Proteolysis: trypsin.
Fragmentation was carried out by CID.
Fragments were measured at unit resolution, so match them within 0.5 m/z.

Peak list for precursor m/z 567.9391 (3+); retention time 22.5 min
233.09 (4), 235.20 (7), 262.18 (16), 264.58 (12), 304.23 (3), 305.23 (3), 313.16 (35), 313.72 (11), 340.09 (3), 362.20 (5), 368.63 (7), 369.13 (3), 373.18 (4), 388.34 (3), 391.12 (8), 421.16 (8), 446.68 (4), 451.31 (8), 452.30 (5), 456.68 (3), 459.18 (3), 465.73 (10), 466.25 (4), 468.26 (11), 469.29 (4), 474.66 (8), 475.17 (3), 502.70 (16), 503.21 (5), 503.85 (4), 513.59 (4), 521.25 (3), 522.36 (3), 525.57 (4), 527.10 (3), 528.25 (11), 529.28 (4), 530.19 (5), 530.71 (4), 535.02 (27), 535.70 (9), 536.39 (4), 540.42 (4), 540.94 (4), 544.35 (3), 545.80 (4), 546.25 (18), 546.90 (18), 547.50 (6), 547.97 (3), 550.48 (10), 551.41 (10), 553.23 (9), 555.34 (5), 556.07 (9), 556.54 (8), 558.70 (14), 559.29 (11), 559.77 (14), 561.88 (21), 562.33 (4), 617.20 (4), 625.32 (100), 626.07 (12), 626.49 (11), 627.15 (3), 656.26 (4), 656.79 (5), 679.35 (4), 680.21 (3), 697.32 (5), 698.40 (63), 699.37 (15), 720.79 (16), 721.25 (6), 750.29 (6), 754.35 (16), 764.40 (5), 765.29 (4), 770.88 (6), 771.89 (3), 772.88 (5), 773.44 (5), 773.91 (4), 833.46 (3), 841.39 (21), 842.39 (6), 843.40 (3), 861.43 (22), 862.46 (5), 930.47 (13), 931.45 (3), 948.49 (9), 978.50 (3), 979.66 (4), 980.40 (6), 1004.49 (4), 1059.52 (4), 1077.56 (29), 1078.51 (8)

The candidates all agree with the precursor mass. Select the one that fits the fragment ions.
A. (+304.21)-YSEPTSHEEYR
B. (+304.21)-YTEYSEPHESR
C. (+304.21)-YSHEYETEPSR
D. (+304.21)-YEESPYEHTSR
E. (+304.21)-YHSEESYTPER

Answer: B

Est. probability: 0.99
Labelled peaks: 262.18 = y2, 391.12 = y3, 528.25 = y4, 625.32 = y5, 313.16 = y5 2+, 754.35 = y6, 841.39 = y7, 421.16 = y7 2+, 1004.49 = y8, 502.70 = y8 2+, 468.26 = b1, 698.40 = b3, 861.43 = b4, 948.49 = b5, 1077.56 = b6, 720.79 = b9 2+, 764.40 = b10 2+, 930.47 = b5-H2O, 465.73 = b5-H2O 2+, 1059.52 = b6-H2O, 469.29 = b1 isotope, 529.28 = y4 isotope, 699.37 = b3 isotope, 842.39 = y7 isotope, 862.46 = b4 isotope, 931.45 = b5-H2O isotope, 1078.51 = b6 isotope